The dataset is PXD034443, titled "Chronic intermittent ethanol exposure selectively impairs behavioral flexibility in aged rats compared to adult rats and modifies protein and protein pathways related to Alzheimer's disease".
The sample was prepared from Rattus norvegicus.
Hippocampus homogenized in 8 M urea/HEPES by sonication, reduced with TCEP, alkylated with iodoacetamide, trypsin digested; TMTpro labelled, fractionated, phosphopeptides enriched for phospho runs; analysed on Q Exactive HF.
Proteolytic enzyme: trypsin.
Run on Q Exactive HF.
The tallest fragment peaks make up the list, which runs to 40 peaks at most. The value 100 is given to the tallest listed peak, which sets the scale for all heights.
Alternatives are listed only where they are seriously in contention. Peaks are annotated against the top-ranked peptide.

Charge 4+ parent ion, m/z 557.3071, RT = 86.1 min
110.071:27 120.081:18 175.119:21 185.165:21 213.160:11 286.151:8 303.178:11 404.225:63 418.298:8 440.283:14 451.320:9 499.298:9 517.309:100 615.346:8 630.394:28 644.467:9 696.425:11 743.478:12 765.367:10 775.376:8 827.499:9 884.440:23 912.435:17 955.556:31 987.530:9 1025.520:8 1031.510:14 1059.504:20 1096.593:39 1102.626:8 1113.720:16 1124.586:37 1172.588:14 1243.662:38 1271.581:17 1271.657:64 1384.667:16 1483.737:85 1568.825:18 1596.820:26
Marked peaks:
175.119,y1
303.178,y2
404.225,y3
517.309,y4
630.394,y5
743.478,y6
955.556,y8
1102.626,y9
827.499,b4
987.530,b5
1124.586,b6
1271.657,b7
1483.737,b9
1596.820,b10
286.151,y2-NH3
499.298,y4-H2O
1096.593,a6
1243.662,a7
1568.825,a10
110.071,imm. H
120.081,imm. F
Leading candidate: (+304.21)-VLFYC(+57.02)HFPDLLLTQR
Assignment confidence: near certain, 98%
Calculated mass: 2225.1992 Da
Precursor error: +0.1 ppm
Share of listed intensity explained: 72%
Bond coverage: 10 of 14
Protein's organism: Rattus norvegicus
Observed mass: 2225.199 Da